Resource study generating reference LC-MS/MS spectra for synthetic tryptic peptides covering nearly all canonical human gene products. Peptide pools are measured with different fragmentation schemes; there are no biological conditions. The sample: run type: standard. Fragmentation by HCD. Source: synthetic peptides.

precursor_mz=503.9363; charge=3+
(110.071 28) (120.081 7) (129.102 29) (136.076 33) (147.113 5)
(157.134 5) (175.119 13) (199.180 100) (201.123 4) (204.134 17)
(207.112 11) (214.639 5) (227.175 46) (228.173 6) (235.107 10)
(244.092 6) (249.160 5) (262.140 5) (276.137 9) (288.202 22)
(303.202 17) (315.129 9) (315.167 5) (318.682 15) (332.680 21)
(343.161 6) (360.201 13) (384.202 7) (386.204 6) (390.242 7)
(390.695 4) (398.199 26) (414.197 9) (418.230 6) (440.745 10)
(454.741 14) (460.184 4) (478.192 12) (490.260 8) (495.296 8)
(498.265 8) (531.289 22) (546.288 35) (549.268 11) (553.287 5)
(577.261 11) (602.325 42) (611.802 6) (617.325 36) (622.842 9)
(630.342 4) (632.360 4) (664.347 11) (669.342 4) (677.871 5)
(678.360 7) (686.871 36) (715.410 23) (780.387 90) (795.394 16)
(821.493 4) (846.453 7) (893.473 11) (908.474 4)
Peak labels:
H immonium: 110.071
y1: 175.119
b4++: 276.137
y2: 288.202
int. ANE: 315.129
b5++: 332.680
b6++: 398.199
b7++: 454.741
b8++: 490.260
parent-NH3+++: 498.265
y4: 531.289
y5: 602.325
b10++: 611.802
y10++: 622.842
b5: 664.347
y11-H2O++: 677.871
y11-NH3++: 678.360
y11++: 686.871
y6: 715.410
b6: 795.394
y7: 846.453
b7: 908.474
Likeliest peptide: HQRELMLANELR
Confidence: 99%
Chemical formula: C63H108N22O19S
Precursor mass error: -0.7 ppm
Explained intensity: 35%
Measured neutral mass: 1508.787 Da
Residues the ladder does not order: R3-E4, N9-E10